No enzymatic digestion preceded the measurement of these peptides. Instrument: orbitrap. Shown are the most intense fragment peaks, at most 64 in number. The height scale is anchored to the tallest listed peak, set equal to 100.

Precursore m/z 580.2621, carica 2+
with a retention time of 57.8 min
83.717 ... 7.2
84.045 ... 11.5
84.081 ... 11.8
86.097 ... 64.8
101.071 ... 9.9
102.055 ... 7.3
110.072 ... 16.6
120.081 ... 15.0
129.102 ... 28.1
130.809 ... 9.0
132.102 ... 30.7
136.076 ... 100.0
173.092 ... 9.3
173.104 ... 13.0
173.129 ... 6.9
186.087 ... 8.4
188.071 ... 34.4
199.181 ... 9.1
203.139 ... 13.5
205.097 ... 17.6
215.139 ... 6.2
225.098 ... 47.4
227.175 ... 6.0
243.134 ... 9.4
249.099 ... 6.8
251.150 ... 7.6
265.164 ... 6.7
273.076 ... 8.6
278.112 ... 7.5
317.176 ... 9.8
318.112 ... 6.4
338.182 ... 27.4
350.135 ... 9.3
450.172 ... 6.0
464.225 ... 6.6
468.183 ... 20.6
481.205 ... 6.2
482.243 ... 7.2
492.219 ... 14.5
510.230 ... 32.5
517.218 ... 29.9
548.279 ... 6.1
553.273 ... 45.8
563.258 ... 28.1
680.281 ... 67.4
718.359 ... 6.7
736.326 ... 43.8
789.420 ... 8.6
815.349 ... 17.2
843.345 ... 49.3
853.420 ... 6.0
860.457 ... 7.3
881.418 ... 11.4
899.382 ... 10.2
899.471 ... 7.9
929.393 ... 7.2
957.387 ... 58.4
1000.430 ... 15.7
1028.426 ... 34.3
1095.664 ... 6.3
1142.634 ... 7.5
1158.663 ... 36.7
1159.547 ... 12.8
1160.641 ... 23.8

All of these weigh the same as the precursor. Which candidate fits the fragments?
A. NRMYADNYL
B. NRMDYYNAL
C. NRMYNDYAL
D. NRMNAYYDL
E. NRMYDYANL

B (NRMDYYNAL).

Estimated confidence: 99%
Assignments: immonium Y 136.08; b5 680.28; immonium L/I 86.10; b7 957.39; b6 843.35; b8 1028.43; y1 132.10; b4 517.22; a6 815.35; a8 1000.43; y2 203.14; a7 929.39